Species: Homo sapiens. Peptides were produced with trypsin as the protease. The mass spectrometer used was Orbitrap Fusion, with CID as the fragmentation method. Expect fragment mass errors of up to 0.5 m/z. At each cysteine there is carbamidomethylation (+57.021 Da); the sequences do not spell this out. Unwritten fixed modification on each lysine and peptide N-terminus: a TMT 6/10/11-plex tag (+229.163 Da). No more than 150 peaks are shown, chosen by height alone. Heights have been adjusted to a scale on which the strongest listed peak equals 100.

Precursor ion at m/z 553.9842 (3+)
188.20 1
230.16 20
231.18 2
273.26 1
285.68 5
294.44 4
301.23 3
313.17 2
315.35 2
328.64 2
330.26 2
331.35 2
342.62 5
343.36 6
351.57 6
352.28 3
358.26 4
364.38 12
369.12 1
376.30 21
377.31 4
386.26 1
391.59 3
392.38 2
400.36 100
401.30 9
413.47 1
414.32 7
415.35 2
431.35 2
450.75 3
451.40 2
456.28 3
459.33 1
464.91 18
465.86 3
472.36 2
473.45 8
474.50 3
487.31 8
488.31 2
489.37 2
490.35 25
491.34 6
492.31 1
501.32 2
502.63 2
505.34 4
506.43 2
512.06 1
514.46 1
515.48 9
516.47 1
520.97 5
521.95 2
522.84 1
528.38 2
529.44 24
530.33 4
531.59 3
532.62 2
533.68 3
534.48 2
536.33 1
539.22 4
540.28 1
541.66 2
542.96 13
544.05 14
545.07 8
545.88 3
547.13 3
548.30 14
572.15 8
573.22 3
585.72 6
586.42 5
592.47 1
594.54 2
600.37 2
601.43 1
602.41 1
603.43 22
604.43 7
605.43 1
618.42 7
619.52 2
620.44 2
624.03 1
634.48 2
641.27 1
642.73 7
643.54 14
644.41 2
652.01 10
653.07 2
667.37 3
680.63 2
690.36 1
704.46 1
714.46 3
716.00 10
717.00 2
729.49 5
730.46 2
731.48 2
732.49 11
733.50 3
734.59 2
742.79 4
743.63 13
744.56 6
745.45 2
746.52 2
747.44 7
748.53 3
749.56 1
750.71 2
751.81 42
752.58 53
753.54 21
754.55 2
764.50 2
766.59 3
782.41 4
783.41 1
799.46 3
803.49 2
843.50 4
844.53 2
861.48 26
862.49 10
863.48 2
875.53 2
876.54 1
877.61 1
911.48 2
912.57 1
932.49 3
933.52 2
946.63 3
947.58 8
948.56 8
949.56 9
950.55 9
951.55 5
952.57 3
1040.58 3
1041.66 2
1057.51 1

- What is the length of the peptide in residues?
  Number of residues: 10.

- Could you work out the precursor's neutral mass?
  The neutral mass is 1658.931 Da, from (m/z − 1.00728) × 3.

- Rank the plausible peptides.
  #1 AIRNDEELNK: 99%

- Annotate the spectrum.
  301.23 b1, 376.30 y1, 377.31 y1 M+1, 400.36 b5^2+, 414.32 b2, 415.35 b2 M+1, 464.91 b6^2+, 472.36 y2-H2O, 490.35 y2, 491.34 y2 M+1, 529.44 b7^2+, 548.30 precursor-H2O^3+, 603.43 y3, 604.43 y3 M+1, 714.46 y4-H2O, 732.49 y4, 733.50 y4 M+1, 799.46 b5, 861.48 y5, 862.49 y5 M+1

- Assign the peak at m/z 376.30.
  Ion: y1. m/z: 376.30. Corresponds to the last residue (K), charge 1+.